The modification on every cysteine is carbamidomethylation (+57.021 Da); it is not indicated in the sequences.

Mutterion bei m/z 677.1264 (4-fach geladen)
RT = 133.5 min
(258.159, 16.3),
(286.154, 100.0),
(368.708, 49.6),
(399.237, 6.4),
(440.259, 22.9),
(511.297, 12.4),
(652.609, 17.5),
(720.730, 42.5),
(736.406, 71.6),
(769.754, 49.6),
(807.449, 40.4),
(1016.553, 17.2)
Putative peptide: VWIFKGEVIGGRQEELKPQAPAPR 90%
Modified residues: none | Calculated mass: 2704.4813 Da | Explained intensity: 96% | Bond coverage: 7 of 23 | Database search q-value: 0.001 | Protein: Small ribosomal subunit protein uS3 (rpsC, Q88QM9) | Residues: 200-223 | Observed mass: 2704.476 Da
Interpreted peaks:
(258.159, 16.3) [a2],
(286.154, 100.0) [b2],
(368.708, 49.6) [y7²⁺],
(399.237, 6.4) [b3],
(440.259, 22.9) [y4],
(511.297, 12.4) [y5],
(652.609, 17.5) [?],
(720.730, 42.5) [y20³⁺],
(736.406, 71.6) [y7],
(769.754, 49.6) [y21³⁺],
(807.449, 40.4) [y22³⁺],
(1016.553, 17.2) [y19²⁺]

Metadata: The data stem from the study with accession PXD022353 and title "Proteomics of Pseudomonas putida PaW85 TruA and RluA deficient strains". In terms of species, the sample is from Pseudomonas putida KT2440. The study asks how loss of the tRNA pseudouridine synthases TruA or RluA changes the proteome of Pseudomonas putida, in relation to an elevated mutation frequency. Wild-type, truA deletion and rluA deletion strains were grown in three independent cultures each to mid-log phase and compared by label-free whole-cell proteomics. Experimental condition: strain: PaW85 (KT2440 isogenic); material: whole cells; genotype: wild type; medium: M9 glucose + casamino acids; time: mid-log phase. Proteins were cut into peptides with trypsin. Data were collected on LTQ Orbitrap XL.